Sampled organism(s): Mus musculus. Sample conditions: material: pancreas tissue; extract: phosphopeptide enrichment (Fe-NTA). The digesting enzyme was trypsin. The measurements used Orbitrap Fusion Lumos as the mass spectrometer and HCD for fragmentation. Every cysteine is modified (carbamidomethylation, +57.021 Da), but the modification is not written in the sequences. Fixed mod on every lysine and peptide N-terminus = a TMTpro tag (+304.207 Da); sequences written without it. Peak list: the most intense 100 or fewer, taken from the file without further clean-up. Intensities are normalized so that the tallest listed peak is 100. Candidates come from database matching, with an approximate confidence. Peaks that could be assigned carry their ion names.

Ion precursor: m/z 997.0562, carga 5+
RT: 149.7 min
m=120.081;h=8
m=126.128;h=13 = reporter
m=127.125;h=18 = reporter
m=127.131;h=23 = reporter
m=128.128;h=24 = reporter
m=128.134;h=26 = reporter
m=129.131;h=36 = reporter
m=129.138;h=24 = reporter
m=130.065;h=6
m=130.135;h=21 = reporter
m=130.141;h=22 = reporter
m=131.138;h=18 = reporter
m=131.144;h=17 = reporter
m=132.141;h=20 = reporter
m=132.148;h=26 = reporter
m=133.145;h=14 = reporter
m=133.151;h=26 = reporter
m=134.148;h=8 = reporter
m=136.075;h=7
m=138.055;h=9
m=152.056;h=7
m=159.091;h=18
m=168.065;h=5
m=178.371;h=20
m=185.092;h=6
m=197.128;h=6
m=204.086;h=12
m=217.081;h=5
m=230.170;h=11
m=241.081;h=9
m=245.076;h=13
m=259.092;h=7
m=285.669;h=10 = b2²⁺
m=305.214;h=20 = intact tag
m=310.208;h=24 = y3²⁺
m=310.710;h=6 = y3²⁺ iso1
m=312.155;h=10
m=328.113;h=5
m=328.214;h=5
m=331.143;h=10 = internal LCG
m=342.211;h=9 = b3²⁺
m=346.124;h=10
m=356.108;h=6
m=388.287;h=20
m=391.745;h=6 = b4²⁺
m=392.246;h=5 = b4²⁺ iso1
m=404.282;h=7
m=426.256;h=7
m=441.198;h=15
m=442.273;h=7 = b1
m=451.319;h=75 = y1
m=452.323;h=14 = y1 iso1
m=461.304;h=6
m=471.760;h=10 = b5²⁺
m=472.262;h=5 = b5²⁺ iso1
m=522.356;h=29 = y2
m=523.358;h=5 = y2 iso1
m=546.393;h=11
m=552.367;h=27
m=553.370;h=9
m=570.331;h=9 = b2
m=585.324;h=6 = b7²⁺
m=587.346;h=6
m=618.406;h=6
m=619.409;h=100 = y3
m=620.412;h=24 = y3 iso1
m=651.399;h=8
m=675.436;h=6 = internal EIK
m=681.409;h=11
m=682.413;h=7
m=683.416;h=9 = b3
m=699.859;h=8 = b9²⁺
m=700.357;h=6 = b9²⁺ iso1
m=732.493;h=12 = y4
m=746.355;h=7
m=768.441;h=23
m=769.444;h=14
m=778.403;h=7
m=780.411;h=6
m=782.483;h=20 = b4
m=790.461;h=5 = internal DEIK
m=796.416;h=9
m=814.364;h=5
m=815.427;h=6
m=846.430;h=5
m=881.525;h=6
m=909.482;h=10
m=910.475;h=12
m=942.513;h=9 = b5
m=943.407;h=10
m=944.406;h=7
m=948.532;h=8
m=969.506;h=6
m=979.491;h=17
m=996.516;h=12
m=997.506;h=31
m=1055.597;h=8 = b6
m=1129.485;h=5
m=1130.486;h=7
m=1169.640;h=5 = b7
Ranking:
* HQIVCINNDLS[Phospho]EEES[Phospho]DDES[Phospho]EEDEIKLCGILPAK	uncertain